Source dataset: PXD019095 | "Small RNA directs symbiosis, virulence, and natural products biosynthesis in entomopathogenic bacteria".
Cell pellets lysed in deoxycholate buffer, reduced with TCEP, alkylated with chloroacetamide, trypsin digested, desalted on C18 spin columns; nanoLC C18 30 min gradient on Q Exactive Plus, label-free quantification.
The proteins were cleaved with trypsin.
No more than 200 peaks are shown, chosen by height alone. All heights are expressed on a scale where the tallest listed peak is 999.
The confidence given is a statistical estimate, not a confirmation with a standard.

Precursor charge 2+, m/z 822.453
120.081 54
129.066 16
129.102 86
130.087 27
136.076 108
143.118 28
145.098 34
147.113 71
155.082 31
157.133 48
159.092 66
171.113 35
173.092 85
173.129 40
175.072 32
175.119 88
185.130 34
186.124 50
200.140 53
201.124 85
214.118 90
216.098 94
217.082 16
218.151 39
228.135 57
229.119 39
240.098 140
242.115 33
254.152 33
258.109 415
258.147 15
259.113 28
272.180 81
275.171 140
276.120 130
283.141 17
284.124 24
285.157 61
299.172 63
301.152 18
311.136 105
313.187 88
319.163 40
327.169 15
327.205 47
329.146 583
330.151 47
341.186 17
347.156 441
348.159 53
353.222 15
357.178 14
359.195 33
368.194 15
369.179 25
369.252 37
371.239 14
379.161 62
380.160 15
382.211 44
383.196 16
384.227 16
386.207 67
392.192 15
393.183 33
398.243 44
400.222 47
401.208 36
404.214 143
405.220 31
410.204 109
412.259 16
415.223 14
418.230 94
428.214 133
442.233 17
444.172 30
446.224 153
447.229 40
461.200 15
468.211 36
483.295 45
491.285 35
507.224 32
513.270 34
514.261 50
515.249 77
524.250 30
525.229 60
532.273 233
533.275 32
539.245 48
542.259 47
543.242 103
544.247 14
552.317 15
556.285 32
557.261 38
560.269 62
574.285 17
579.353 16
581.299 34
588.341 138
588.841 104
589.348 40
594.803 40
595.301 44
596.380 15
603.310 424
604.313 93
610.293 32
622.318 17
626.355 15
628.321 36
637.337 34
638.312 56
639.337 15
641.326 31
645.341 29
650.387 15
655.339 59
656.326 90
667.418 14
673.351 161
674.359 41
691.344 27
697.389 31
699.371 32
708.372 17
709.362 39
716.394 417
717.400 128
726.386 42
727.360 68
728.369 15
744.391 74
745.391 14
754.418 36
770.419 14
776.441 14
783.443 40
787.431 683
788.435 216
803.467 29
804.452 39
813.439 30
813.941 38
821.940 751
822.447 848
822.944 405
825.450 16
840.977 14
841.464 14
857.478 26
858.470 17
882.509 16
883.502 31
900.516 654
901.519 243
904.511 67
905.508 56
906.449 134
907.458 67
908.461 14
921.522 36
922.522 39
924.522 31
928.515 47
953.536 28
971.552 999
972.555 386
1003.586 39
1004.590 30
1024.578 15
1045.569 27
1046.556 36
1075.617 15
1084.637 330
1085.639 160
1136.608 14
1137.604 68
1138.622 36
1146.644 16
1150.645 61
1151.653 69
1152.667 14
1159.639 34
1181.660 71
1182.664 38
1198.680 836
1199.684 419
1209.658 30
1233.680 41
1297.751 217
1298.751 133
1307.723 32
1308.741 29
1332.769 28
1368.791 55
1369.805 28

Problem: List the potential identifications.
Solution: SSTAVNLALALAQEGAK
Estimated confidence: 99%
Other candidates: -

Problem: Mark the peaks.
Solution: 129.066: internal-GA, 129.102: y1-18, 130.087: y1-17, 143.118: internal-AV-28, 145.098: internal-TA-28, 147.113: y1, 155.082: internal-TA-18, 157.133: internal-LA-28, 171.113: internal-AV, 173.092: internal-TA, 175.072: b2, 185.130: internal-LA, 186.124: internal-VN-28, 200.140: y2-18, 201.124: y2-17, 214.118: internal-VN, 218.151: y2, 228.135: internal-NL, 258.109: b3-18, 258.147: y3-17, 259.113: b3-18+i, 275.171: y3, 276.120: b3, 285.157: internal-AVN, 299.172: internal-NLA, 313.187: internal-LAQ, 319.163: a4, 327.205: internal-VNL, 329.146: b4-18, 330.151: b4-18+i, 347.156: b4, 348.159: b4+i, 359.195: internal-STAV, 369.252: internal-LALA, 384.227: internal-ALAQ, 386.207: y4-18, 398.243: internal-AVNL, 404.214: y4, 405.220: y4+i, 412.259: internal-NLAL, 418.230: a5, 428.214: b5-18, 442.233: internal-LAQE, 446.224: b5, 447.229: b5+i, 514.261: y5-18, 515.249: y5-17, 532.273: y5, 533.275: y5+i, 542.259: b6-18, 543.242: b6-17, 544.247: b6-17+i, 560.269: b6, 603.310: y6, 604.313: y6+i, 655.339: b7-18, 656.326: b7-17, 673.351: b7, 674.359: b7+i, 699.371: y7-17, 716.394: y7, 717.400: y7+i, 727.360: b8-17, 728.369: b8-17+i, 744.391: b8, 745.391: b8+i, 787.431: y8, 788.435: y8+i, 813.439: precursor-18(2+), 813.941: precursor-17(2+), 822.447: precursor(2+), 822.944: precursor(2+)+i, 857.478: b9, 858.470: b9+i, 882.509: y9-18, 900.516: y9, 901.519: y9+i, 928.515: b10, 953.536: y10-18, 971.552: y10, 972.555: y10+i, 1084.637: y11, 1085.639: y11+i, 1181.660: y12-17, 1182.664: y12-17+i, 1198.680: y12, 1199.684: y12+i, 1297.751: y13, 1298.751: y13+i, 1368.791: y14, 1369.805: y14+i

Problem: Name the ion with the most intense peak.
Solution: m/z 971.552: y10, the last 10 residues (ALALAQEGAK), charge 1+.